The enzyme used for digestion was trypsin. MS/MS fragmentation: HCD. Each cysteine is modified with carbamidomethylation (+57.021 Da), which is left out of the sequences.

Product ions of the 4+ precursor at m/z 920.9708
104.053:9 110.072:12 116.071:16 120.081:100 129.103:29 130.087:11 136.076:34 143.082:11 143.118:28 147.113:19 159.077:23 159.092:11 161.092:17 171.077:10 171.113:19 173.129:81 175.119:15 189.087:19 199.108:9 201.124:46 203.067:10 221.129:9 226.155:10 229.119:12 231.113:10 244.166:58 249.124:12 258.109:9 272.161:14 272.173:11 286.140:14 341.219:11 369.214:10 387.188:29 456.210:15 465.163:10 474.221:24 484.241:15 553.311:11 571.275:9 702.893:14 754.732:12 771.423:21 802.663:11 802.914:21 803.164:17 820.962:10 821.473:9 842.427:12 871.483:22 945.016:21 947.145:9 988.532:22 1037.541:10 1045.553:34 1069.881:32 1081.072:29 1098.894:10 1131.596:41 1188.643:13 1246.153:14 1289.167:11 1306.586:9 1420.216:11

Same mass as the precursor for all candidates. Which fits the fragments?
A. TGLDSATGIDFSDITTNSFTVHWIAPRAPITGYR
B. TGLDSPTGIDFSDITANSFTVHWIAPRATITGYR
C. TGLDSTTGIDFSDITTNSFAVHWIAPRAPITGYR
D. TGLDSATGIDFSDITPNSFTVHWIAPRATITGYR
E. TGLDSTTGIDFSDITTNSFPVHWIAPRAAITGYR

Option B, TGLDSPTGIDFSDITANSFTVHWIAPRATITGYR. Totals of matched b and y ions: 7 for A, 25 for B, 7 for C, 16 for D and 7 for E.

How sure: 99%
Fragment matches:
110.072  imm H
120.081  imm F
136.076  imm Y
143.118  internal-GL-CO
159.077  b2+
159.092  imm W
171.113  internal-GL
173.129  internal-TV-CO
175.119  y1+
199.108  internal-PT
201.124  internal-TV
203.067  internal-DS
221.129  internal-FT-CO
229.119  internal-LD
231.113  internal-FT-H2O
244.166  a3+
249.124  internal-FT
272.161  b3+
286.140  internal-GLD
369.214  y10+++
387.188  b4+
456.210  b5-H2O+
465.163  internal-DFSD
474.221  b5+
484.241  internal-PTGID
553.311  y10++
571.275  b6+
702.893  y12++
754.732  y20+++
771.423  y13++
820.962  y14++
842.427  b9+
871.483  y15++
945.016  y16++
947.145  y25+++
988.532  y17++
1045.553  y18++
1069.881  y29+++
1081.072  y19++
1098.894  y30+++
1131.596  y20++
1289.167  y23++
1306.586  b13+
1420.216  y25++